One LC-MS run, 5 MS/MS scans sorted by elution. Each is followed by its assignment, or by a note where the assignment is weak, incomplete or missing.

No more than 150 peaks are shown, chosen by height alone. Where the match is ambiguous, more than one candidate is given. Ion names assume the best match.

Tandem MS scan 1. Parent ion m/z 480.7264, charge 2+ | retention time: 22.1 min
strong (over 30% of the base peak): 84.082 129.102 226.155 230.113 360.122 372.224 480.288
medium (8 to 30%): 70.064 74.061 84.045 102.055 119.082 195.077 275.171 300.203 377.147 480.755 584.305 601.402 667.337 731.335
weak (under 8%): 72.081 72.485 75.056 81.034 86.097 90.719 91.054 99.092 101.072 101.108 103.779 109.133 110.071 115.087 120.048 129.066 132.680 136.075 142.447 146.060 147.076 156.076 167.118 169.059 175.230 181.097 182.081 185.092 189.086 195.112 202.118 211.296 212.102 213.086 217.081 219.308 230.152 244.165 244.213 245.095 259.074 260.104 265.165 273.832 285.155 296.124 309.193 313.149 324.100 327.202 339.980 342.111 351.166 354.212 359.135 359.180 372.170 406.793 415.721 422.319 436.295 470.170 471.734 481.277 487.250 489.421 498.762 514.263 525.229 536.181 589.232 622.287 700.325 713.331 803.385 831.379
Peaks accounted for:
  70.064 P immonium
  74.061 a1
  84.045 Q-NH3 immonium
  86.097 L/I immonium
  101.072 Q immonium
  202.118 a2
  212.102 b2-H2O
  213.086 b2-NH3
  230.113 b2
  313.149 b3-CH4SO
  359.135 b3-H2O
  360.122 b3-NH3
  377.147 b3
  584.305 y6
  667.337 y7-CH4SO
  713.331 b7-H2O
  731.335 b7
Candidate: TQM[Oxidation]GSPLNP
Confidence: 30%
Precursor neutral mass: 959.438 Da

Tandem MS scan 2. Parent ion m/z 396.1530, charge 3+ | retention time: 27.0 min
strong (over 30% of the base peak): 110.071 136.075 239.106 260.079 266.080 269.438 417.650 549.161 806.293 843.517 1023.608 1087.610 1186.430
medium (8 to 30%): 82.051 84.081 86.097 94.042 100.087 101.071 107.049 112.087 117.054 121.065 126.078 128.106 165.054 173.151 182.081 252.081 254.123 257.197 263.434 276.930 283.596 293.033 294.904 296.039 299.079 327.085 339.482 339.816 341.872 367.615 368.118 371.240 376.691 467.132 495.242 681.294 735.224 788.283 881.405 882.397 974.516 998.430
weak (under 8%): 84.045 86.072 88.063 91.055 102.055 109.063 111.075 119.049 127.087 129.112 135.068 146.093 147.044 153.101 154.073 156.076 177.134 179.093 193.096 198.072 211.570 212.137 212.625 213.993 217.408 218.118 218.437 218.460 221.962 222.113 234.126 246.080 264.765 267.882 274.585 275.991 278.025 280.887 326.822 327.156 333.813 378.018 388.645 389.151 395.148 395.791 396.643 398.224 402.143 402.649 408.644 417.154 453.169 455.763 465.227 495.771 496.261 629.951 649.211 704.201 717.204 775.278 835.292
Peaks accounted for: nothing assigned
Candidate: no peptide assigned
Precursor neutral mass: 1185.437 Da

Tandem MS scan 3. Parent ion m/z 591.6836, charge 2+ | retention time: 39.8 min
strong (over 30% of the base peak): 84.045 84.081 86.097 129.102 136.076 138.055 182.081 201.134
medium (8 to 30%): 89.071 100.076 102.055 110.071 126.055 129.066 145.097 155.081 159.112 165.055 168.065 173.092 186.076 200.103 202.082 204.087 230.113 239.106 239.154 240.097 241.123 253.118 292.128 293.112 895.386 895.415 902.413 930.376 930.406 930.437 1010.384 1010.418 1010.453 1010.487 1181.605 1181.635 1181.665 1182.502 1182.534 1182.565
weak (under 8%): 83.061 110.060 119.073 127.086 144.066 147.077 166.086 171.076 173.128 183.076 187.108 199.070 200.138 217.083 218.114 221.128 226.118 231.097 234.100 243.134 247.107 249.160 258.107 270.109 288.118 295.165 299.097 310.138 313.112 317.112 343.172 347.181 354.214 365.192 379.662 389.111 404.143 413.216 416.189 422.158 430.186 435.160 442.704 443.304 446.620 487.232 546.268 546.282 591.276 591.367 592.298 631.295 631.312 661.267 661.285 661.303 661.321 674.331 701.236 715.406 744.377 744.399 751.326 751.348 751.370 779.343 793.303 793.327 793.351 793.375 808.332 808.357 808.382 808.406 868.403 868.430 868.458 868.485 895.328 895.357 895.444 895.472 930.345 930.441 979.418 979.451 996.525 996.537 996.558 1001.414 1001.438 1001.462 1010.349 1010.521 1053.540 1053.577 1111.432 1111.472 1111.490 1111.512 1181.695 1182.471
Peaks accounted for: nothing assigned
Candidate: unknown
Precursor neutral mass: 1181.353 Da

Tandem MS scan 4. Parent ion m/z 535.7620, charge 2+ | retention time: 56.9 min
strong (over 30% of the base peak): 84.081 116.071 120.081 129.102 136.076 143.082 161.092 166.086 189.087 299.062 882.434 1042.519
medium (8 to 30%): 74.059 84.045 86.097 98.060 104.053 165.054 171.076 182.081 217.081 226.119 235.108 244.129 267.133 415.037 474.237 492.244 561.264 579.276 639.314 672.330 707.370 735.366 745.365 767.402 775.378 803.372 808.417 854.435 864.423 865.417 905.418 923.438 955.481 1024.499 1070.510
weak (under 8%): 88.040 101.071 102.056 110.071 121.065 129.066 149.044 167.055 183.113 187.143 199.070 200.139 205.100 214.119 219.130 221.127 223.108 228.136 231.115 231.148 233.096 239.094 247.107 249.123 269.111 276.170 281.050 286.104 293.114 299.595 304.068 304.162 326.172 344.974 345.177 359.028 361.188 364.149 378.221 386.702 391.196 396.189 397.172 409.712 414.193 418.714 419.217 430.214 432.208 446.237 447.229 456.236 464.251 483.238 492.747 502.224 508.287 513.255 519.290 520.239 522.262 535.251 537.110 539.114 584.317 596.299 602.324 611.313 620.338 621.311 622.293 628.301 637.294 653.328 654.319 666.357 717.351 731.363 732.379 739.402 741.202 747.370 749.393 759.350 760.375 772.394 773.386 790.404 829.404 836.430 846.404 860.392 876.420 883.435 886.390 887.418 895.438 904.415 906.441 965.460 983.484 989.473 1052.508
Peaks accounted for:
  74.059 a1
  84.045 E-H2O immonium
  84.081 K-NH3 immonium
  88.040 y1-H2O
  102.056 E immonium
  120.081 F immonium
  161.092 a2
  171.076 b2-H2O
  189.087 b2
  286.104 b3-H2O
  391.196 int DKF
  414.193 b4-H2O
  432.208 b4
  474.237 y4-H2O
  483.238 b8^2
  492.244 y4
  561.264 b5-H2O
  579.276 b5
  621.311 y5-H2O
  622.293 y5-NH3
  639.314 y5
  735.366 b6
  749.393 y6-H2O
  767.402 y6
  836.430 a7
  846.404 b7-H2O
  864.423 b7
  882.434 y7
  883.435 y7 13C
  965.460 b8
  1070.510 precursor
Candidate: TSDKFRETS
Confidence: 95%
Molecular formula: C44H71N13O18; Theoretical neutral mass: 1069.5040 Da; Cleavages seen: 7 of 8; Protein: Phosphatase and actin regulator 2 (PHACTR2, O75167); Precursor neutral mass: 1069.509 Da

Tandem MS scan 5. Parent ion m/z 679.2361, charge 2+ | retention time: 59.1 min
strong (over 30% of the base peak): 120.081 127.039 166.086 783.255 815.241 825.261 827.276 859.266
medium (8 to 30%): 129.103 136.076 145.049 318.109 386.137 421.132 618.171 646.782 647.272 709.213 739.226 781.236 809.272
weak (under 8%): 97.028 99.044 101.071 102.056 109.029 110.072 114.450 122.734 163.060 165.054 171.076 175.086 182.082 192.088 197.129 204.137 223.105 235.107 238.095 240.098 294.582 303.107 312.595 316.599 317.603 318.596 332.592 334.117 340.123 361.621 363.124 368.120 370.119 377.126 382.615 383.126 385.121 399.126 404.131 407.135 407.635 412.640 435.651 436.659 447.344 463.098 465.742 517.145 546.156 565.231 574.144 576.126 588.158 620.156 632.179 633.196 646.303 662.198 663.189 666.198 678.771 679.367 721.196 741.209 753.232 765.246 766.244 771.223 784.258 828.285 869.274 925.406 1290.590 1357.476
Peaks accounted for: nothing assigned
Candidate: no confident match
Precursor neutral mass: 1356.458 Da

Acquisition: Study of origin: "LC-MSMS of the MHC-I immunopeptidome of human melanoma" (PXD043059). The sample was obtained from Homo sapiens. Recorded for this sample: extract: MHC class I immunoprecipitated peptides. Digestion enzyme: none used. Measurements were performed with orbitrap as the instrument.